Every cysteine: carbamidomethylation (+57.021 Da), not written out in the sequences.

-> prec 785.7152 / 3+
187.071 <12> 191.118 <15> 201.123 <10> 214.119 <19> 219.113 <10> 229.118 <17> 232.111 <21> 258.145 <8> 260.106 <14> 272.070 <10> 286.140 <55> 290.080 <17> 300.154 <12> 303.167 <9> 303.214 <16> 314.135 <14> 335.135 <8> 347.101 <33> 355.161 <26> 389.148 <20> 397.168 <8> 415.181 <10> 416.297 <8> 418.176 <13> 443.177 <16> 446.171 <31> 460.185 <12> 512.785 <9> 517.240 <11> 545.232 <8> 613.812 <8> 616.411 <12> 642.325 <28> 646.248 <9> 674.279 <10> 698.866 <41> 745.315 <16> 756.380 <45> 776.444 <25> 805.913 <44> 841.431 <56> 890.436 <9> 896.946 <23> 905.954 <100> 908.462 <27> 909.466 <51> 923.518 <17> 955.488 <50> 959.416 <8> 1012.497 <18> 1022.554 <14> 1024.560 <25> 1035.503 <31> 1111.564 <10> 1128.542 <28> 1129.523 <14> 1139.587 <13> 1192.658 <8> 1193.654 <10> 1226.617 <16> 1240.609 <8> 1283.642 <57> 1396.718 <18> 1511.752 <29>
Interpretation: VGECVEAVDLGSDTFCSLIRK (secure)
PTMs: only the fixed ones; Elemental formula: C99H163N27O35S2; Error: -0.4 ppm; Share of listed intensity explained: 77%; Cleavages seen: 17 of 20; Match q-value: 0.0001; From protein: Uncharacterized protein (PSYICH_LOCUS2983, A0A9P0CMK9); Protein positions: 75-95; Protein's organism: Psylliodes chrysocephalus; Neutral mass: 2354.124 Da; Stretches of unproven order: G2-E3, S17-L18, R20-K21
Ion assignments: y(2) (303.21), y(3) (416.30), y(5) (616.41), y(6) (776.44), y(7) (923.52), y(8) (1024.56), y(8)²⁺ (512.79), y(9) (1139.59), y(10) (1226.62), y(10)²⁺ (613.81), y(11) (1283.64), y(11)²⁺ (642.33), y(12) (1396.72), y(12)²⁺ (698.87), y(13) (1511.75), y(13)²⁺ (756.38), y(14)²⁺ (805.91), y(15)²⁺ (841.43), y(16)²⁺ (905.95), y(17)²⁺ (955.49), y(18)²⁺ (1035.50), y(20)²⁺ (1128.54), b(3) (286.14), b(4) (446.17), b(6) (674.28), b(7) (745.32), b(9) (959.42), b(11) (1129.52), y(16)-H2O²⁺ (896.95), a(3) (258.15), a(4) (418.18), int GE (187.07), int SL (201.12), int VE (229.12), int CV-CO (232.11), int CV (260.11), int EC-H2O (272.07), int EC (290.08), int VEA (300.15), int GEC (347.10), int ECV (389.15), int EAVD (415.18), int CVEA (460.19)

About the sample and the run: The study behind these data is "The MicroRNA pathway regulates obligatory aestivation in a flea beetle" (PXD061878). The material is from Psylliodes chrysocephalus. Sample conditions: material: whole body, adult females (pool of 4). The protease used was trypsin. Run on Q Exactive, fragmented with HCD.